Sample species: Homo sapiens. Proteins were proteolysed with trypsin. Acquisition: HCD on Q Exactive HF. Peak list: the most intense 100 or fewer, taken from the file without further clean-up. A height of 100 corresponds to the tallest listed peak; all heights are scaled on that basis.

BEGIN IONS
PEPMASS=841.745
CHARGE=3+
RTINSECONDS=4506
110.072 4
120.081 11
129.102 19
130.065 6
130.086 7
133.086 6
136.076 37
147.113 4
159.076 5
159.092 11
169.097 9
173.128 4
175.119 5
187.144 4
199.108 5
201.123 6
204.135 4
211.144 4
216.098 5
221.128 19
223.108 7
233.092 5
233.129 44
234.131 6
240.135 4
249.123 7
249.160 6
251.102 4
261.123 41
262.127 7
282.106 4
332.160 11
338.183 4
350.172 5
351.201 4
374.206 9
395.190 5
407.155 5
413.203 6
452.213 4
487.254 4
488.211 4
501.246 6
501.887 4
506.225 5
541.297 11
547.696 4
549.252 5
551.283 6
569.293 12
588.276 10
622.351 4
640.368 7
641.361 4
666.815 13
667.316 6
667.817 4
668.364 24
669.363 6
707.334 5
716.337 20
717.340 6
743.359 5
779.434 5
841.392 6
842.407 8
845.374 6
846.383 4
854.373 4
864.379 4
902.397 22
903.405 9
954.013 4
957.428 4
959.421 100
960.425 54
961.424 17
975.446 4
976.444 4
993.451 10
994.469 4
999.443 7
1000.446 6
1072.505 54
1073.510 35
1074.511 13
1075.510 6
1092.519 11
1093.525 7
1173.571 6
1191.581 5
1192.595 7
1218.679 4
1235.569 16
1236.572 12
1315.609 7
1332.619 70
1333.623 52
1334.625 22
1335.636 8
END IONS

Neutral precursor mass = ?
2522.213 Da, i.e. (m/z − 1.00728) × 3.

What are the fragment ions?
175.12	y1
338.18	y2
501.25	y3
588.28	y4
716.34	y5
845.37	y6
902.40	y7
959.42	y8
1072.51	y9
1235.57	y10
1332.62	y11
666.82	y11^2+
251.10	b2
350.17	b3
993.45	b10
1092.52	b11
1191.58	b12
233.09	b2-H2O
332.16	b3-H2O
506.23	b5-H2O
975.45	b10-H2O
1173.57	b12-H2O
223.11	a2
173.13	internal SL-CO
201.12	internal SL
216.10	internal QS
233.13	internal PY-CO
261.12	internal PY
374.21	internal PYL
413.20	internal PN[Deamidated]SL
569.29	internal PN[Deamidated]SLGV
136.08	immonium Y
234.13	internal PY-CO M+1
262.13	internal PY M+1
667.32	y11^2+ M+1
667.82	y11^2+ M+2
717.34	y5 M+1
846.38	y6 M+1
903.41	y7 M+1
960.43	y8 M+1
961.42	y8 M+2
976.44	b10-H2O M+1
1073.51	y9 M+1
1074.51	y9 M+2
1075.51	y9 M+3
1093.53	b11 M+1
1236.57	y10 M+1
1333.62	y11 M+1
1334.63	y11 M+2
1335.64	y11 M+3

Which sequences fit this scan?
YSVSSPN[Deamidated]SLGVVPYLGGEQSYYR
Conf.: probable
Next best: none